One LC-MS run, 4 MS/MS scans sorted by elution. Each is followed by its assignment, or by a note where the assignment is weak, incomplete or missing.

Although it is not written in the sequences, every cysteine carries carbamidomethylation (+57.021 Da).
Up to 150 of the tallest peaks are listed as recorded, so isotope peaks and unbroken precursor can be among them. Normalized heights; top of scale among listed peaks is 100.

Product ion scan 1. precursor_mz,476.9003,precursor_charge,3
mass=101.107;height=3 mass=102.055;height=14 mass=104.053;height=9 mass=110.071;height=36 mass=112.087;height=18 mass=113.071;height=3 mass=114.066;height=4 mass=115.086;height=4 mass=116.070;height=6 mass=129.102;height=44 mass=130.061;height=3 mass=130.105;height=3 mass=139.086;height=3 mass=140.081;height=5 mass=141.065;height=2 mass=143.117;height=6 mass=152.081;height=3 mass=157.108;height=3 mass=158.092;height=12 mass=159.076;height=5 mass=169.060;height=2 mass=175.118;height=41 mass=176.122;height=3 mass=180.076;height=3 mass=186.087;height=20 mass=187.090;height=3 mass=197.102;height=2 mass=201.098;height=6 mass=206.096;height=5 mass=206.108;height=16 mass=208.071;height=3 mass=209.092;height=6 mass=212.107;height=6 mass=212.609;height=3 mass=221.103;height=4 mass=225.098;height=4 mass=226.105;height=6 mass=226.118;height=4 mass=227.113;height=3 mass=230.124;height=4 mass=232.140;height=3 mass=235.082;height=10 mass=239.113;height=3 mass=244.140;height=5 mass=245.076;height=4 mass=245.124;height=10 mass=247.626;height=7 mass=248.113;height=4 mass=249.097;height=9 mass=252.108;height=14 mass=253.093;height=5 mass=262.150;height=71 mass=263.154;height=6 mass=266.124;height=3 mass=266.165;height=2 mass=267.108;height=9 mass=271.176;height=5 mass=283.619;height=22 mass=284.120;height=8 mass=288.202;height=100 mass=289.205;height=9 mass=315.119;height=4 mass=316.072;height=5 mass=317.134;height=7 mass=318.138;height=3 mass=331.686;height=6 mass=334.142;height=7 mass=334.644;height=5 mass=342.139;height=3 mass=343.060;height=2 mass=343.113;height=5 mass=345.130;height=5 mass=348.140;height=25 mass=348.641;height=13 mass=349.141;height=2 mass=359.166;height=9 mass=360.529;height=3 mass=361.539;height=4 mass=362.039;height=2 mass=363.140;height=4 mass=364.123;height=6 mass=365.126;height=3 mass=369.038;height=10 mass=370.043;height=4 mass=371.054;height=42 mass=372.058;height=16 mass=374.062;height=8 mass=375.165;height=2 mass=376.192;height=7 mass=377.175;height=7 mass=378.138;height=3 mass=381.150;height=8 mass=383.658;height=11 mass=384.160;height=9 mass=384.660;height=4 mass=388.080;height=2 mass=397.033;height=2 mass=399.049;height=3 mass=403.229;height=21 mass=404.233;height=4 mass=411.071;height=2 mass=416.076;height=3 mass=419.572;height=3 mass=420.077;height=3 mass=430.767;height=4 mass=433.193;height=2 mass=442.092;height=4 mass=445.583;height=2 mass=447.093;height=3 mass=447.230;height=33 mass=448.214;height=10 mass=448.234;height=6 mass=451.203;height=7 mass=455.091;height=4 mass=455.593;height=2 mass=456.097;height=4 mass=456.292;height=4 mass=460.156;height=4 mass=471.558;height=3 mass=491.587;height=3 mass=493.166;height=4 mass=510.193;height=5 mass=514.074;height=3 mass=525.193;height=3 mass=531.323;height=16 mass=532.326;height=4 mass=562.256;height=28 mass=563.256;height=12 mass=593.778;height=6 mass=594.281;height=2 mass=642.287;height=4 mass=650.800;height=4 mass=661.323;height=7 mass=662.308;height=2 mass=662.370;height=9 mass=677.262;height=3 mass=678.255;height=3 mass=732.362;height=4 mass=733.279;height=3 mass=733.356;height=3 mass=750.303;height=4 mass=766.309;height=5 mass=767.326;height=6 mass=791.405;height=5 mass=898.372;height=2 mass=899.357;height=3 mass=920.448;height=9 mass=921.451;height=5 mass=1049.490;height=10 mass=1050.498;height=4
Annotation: 175.118 [y1+]; 288.202 [y2+]; 403.229 [y3+]; 531.323 [y4+]; 266.165 [y4++]; 331.686 [y5++]; 791.405 [y6+]; 920.448 [y7+]; 1049.490 [y8+]; 593.778 [y9++]; 650.800 [y10++]; 767.326 [b6+]; 898.372 [b7+]; 157.108 [y1-H2O+]; 158.092 [y1-NH3+]; 271.176 [y2-NH3+]; 642.287 [y10-NH3++]; 226.118 [b2-NH3+]; 113.071 [b2-H2O++]; 750.303 [b6-NH3+]; 375.165 [b6-H2O++]; 101.107 [a1+]; 363.140 [internal NHE-H2O]; 381.150 [internal NHE]; 510.193 [internal NHEE]; 525.193 [internal HEEE]; 102.055 [imm E]; 104.053 [imm M]; 110.071 [imm H]; 112.087 [imm R-NH3]; 176.122 [y1+ iso1]; 289.205 [y2+ iso1]; 404.233 [y3+ iso1]; 532.326 [y4+ iso1]; 594.281 [y9++ iso1]; 921.451 [y7+ iso1]; 1050.498 [y8+ iso1]
Shortlist:
1. KNHEEEMKDLR [0.99]
Matched intensity: 33%
Cleavages seen: 10 of 10

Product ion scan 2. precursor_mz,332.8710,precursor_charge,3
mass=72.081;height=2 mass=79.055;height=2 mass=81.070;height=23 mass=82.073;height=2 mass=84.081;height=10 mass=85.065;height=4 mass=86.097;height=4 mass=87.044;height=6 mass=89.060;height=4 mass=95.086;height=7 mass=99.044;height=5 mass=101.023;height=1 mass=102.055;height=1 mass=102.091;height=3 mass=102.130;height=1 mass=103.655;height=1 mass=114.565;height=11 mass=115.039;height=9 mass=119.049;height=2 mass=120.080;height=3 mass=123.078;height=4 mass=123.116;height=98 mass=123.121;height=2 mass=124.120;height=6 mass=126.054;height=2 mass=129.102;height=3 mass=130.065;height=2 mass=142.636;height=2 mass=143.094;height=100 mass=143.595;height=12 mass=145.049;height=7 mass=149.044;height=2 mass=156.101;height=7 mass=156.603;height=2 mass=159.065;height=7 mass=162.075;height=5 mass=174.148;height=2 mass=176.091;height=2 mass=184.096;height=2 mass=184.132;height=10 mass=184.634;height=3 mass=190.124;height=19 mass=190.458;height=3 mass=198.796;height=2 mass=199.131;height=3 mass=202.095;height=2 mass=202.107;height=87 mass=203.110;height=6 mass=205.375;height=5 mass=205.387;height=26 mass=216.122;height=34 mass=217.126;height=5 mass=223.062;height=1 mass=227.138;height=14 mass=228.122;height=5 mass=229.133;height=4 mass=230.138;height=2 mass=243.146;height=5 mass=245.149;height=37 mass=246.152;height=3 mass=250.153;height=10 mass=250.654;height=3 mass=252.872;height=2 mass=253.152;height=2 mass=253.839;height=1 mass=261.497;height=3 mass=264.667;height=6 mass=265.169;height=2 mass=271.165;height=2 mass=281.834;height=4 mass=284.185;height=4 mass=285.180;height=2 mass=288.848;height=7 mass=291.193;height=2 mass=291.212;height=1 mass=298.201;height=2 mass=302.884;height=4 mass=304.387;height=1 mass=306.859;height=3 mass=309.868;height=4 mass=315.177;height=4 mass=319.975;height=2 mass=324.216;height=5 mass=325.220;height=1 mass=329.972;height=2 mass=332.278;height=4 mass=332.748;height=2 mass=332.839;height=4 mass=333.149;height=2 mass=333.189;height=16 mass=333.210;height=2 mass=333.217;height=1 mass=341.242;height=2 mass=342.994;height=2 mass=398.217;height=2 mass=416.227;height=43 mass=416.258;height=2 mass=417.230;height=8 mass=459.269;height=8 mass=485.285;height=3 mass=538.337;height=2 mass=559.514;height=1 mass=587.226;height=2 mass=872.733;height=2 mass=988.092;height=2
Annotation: none made
Shortlist: no reliable match

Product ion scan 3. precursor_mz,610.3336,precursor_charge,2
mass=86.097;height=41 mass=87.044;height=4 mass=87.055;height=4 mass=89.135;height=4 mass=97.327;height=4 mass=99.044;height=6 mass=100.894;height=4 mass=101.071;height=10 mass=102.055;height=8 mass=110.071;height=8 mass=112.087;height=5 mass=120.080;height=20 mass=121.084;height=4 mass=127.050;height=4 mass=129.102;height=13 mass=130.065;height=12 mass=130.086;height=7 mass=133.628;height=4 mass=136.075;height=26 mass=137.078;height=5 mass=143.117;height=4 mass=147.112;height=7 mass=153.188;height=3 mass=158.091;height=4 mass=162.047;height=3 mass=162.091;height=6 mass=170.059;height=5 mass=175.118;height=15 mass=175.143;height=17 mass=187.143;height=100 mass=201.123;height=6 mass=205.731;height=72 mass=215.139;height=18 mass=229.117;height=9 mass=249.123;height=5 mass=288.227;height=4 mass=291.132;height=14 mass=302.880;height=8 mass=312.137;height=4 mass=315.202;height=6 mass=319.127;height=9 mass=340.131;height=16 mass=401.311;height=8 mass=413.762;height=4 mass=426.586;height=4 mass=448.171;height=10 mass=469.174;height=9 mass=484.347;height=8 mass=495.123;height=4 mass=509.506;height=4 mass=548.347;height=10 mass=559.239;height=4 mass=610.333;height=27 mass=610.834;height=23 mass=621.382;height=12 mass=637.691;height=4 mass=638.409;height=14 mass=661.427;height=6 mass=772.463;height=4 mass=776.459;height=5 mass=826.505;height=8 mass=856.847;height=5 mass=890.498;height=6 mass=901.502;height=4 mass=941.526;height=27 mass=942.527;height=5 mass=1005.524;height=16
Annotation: none made
Shortlist: no reliable match

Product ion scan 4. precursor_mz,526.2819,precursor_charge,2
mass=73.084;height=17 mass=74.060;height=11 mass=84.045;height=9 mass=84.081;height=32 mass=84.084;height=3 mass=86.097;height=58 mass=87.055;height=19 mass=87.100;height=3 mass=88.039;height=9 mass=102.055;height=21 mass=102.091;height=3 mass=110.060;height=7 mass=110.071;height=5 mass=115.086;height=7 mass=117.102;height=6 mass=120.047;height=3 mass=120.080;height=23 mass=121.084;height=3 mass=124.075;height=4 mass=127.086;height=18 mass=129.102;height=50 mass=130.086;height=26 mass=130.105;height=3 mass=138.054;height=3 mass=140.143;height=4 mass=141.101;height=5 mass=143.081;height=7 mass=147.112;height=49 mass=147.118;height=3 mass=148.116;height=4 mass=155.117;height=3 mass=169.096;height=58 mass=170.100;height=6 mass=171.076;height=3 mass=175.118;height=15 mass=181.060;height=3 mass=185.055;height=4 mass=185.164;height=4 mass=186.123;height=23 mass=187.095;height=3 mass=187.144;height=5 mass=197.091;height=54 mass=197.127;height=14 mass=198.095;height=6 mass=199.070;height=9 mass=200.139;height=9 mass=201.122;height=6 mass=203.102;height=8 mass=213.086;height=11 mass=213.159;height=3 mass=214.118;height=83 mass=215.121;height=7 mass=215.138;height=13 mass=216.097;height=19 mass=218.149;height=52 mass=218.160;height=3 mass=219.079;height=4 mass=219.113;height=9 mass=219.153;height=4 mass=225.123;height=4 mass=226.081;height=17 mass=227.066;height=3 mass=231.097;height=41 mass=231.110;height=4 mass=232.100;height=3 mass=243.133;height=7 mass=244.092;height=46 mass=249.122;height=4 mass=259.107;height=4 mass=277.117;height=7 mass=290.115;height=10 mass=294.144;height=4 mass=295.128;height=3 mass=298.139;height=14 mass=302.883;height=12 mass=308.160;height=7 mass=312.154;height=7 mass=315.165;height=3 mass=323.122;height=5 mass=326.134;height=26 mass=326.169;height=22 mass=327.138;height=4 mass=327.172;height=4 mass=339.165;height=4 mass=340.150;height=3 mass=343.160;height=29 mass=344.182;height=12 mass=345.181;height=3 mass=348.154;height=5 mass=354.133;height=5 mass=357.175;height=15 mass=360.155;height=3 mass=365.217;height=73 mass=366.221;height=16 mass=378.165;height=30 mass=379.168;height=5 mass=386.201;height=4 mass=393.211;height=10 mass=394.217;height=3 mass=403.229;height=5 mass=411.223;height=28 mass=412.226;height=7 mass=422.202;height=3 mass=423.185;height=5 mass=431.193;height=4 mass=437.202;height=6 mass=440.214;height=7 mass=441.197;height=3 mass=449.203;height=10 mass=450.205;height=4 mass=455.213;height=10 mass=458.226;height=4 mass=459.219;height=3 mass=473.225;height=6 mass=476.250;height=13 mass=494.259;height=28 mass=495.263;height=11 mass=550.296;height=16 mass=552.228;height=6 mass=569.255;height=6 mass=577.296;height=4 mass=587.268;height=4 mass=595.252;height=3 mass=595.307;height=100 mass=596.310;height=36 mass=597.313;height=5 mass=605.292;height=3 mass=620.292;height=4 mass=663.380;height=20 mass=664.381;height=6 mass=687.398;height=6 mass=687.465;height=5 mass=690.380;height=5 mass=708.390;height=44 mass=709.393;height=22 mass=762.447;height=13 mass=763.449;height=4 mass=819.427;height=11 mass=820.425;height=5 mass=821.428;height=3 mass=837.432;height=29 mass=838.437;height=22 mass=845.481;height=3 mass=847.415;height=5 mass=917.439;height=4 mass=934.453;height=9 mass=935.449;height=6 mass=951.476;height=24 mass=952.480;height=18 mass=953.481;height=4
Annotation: 175.118 [y1+]; 403.229 [y3+]; 550.296 [y4+]; 663.380 [y5+]; 762.447 [y6+]; 143.081 [b2+]; 290.115 [b3+]; 386.201 [y3-NH3+]; 845.481 [y7-CH4SO+]; 115.086 [a2+]; 86.097 [imm L/I]; 88.039 [imm D]; 120.080 [imm F]; 87.100 [imm L/I iso1]; 121.084 [imm F iso1]; 664.381 [y5+ iso1]; 763.449 [y6+ iso1]
Shortlist:
1. AAM(+15.99)VLFLDR [0.85]
Matched intensity: 11%
Cleavages seen: 6 of 8

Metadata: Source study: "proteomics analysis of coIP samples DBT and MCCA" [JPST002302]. This sample is of Mus musculus origin. Heart lysates in RIPA buffer immunoprecipitated with anti-DBT, anti-MCCA or IgG on protein G beads; tryptic peptides analysed label-free by nanoLC C18 on Q Exactive HF, positive ESI, data-dependent acquisition. Conditions of this sample: genotype: wild type; treatment: IgG control pull-down. Digestion was done with trypsin. Fragmentation = HCD.